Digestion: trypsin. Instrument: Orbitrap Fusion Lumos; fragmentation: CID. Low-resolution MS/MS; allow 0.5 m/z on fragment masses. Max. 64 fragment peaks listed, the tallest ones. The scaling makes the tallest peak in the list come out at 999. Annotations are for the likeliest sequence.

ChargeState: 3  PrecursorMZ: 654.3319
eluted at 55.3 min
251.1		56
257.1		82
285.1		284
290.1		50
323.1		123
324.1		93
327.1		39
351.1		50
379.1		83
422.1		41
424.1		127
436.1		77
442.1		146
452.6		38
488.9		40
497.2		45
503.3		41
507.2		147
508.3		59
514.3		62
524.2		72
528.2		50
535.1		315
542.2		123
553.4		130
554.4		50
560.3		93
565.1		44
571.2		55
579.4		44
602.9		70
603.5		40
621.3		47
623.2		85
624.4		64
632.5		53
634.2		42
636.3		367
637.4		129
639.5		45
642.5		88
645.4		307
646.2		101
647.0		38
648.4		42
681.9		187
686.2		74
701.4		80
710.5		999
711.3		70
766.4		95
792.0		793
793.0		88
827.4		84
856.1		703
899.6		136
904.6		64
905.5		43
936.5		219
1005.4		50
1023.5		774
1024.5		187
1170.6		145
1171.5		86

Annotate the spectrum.
y11++ 710.5, y12++ 792.0, y14++ 856.1, y3 645.4, y10++ 681.9, y15++ 899.6, y7++ 553.4, b5 542.2, y13++ 827.4, b4 or b8++ 379.1, b5-H2O 524.2, y8++ 602.9, b2 251.1, b3-H2O 290.1, parent-H2O+++ 648.4

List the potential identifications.
YSGAYGASVSDEELK(tmt)R, high